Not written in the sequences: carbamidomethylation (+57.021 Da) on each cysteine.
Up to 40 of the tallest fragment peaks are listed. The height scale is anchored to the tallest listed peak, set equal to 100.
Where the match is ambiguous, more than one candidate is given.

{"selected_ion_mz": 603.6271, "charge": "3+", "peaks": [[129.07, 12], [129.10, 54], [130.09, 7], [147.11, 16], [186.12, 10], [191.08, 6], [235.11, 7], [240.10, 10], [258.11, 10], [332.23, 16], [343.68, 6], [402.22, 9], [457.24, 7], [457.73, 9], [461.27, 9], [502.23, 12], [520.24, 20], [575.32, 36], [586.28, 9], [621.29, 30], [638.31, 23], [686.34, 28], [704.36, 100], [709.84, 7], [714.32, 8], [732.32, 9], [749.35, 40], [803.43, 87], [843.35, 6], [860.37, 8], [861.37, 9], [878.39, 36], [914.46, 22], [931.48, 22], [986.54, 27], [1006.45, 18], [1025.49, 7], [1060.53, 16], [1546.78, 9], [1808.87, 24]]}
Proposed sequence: (fo)-SFKETQEQVENEGKK (90%)
Chemical formula: C76H121N21O30
Monoisotopic mass: 1807.8588 Da
Bond coverage: 12 of 14
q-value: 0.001
Protein: Carboxyl-terminal processing protease (SAMN05444388_101511, A0A1M5GQG6)
Protein's organism: Flavobacterium johnsoniae
Observed mass: 1807.859 Da
Order not fixed by the main ion series: S1-F2, G13-K14
Fragment matches: y1-H2O 129.10, y1-NH3 130.09, y1 147.11, internal-GK 186.12, a2 235.11, internal-QE-H2O 240.10, internal-QE 258.11, y3 332.23, y6-H2O^2 343.68, y7^2 402.22, y8-H2O^2 457.24, y8-NH3^2 457.73, y4 461.27, b4-H2O 502.23, b4 520.24, y5 575.32, y10-NH3^2 586.28, b5 621.29, y6-H2O 686.34, y6 704.36, y12^2 709.84, b6-NH3 732.32, b6 749.35, y7 803.43, b7-H2O 860.37, b7 878.39, y8-NH3 914.46, y8 931.48, b8 1006.45, y9 1060.53, y13 1546.78, parent 1808.87

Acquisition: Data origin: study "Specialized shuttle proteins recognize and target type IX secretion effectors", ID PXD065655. Taxon: Flavobacterium johnsoniae. Recorded for this sample: strain: CJ1827 (streptomycin-resistant derivative of ATCC 17061); material: cell lysate; medium: Casitone Yeast Extract (CYE); extract: anti-GFP co-immunoprecipitation after DSSO cross-linking. Digested with trypsin. The data come from Q Exactive Plus. Charge deconvolution was applied to those fragments whose charge was readable.